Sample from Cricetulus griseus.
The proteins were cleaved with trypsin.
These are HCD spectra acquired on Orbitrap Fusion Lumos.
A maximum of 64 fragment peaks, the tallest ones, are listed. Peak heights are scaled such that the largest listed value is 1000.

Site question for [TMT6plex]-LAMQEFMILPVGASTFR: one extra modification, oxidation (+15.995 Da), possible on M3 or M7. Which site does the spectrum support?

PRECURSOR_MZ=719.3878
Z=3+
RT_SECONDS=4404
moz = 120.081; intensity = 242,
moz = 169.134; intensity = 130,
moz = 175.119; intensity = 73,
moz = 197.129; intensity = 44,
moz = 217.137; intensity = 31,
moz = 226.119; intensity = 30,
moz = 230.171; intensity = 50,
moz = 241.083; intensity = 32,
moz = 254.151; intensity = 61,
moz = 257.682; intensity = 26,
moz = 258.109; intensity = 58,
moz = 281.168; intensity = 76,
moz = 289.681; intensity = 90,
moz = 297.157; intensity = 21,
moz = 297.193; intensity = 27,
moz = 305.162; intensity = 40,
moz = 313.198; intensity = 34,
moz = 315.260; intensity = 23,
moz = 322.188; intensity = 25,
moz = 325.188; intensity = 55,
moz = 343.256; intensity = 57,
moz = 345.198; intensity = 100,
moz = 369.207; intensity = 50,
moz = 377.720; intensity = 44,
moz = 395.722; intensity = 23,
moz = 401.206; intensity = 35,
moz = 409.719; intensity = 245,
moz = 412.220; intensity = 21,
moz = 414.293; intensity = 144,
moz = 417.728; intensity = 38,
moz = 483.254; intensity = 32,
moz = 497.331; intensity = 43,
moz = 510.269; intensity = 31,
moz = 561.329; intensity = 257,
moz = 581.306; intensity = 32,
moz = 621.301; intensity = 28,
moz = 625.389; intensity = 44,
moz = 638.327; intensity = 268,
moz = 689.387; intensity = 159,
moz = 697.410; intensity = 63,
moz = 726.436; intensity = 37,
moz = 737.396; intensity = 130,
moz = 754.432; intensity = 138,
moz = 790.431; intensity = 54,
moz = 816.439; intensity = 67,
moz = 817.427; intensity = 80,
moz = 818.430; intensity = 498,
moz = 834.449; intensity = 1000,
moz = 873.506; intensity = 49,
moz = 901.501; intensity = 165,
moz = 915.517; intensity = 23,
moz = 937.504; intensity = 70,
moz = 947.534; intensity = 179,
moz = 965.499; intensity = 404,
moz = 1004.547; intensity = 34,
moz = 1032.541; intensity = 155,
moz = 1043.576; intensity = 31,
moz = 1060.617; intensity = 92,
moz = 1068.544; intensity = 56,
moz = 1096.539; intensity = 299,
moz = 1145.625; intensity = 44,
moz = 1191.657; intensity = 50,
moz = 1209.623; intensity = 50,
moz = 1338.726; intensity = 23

b(3) at 561.329, b(5) at 818.430 and b(6) at 965.499 will fit M3 but will not fit M7. The answer is M3, corresponding to [TMT6plex]-LAM[Oxidation]QEFMILPVGASTFR.

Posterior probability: 99%
Peaks accounted for:
175.12 → y(1)
322.19 → y(2)
510.27 → y(4)
581.31 → y(5)
638.33 → y(6)
737.40 → y(7)
834.45 → y(8)
417.73 → y(8)++
947.53 → y(9)
1060.62 → y(10)
1191.66 → y(11)
1338.73 → y(12)
343.26 → b(1)
414.29 → b(2)
561.33 → b(3)
689.39 → b(4)
818.43 → b(5)
965.50 → b(6)
1096.54 → b(7)
1209.62 → b(8)
305.16 → y(2)-NH3
621.30 → y(6)-NH3
816.44 → y(8)-H2O
817.43 → y(8)-NH3
497.33 → b(3)-CH4SO
625.39 → b(4)-CH4SO
754.43 → b(5)-CH4SO
901.50 → b(6)-CH4SO
1032.54 → b(7)-CH4SO
1145.63 → b(8)-CH4SO
315.26 → a(1)
790.43 → a(5)
937.50 → a(6)
1068.54 → a(7)
169.13 → internal PV-CO
197.13 → internal PV
254.15 → internal PVG
258.11 → internal QE
325.19 → internal PVGA
412.22 → internal PVGAS
120.08 → immonium F
230.17 → intact tag